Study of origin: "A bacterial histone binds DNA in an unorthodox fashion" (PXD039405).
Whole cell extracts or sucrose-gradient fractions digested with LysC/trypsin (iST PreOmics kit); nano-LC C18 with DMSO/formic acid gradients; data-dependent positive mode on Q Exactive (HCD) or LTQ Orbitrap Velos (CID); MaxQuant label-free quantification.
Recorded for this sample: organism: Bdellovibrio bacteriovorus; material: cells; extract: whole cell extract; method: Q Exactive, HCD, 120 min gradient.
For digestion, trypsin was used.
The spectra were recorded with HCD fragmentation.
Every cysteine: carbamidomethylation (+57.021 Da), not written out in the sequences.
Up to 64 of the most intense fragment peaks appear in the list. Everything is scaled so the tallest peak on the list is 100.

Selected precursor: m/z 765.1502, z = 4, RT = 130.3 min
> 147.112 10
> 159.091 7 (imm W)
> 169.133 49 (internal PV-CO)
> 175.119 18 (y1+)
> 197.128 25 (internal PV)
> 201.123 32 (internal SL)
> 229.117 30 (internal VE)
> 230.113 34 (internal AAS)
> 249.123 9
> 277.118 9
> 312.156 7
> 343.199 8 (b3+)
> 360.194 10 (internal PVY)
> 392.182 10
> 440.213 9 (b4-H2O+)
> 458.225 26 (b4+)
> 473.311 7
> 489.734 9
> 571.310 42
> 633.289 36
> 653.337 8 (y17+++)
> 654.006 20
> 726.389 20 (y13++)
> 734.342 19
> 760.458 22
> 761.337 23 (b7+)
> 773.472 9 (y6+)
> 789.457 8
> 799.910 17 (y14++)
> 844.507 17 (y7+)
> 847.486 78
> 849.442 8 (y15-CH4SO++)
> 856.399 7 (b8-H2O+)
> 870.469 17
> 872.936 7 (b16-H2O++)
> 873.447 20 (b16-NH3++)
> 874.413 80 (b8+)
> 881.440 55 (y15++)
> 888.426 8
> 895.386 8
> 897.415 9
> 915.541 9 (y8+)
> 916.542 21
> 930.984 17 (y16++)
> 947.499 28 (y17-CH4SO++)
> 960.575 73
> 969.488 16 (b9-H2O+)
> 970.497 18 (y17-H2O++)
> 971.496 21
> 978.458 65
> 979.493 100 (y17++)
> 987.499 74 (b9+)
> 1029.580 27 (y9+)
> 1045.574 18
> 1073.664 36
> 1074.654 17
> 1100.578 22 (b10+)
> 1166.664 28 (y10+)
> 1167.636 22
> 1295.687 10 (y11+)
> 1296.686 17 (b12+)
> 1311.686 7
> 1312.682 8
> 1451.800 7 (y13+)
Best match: VKDDSESLLLPVYM[Oxidation]GVEHNAASWLVLR 99%
Modified residues: oxidation on M14; Formula: C137H217N35O42S; Bond coverage: 17 of 26; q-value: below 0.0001; Measured neutral mass: 3056.572 Da; Stretches of unproven order: V1-D3, S5-S7, G15-V16, S22-L26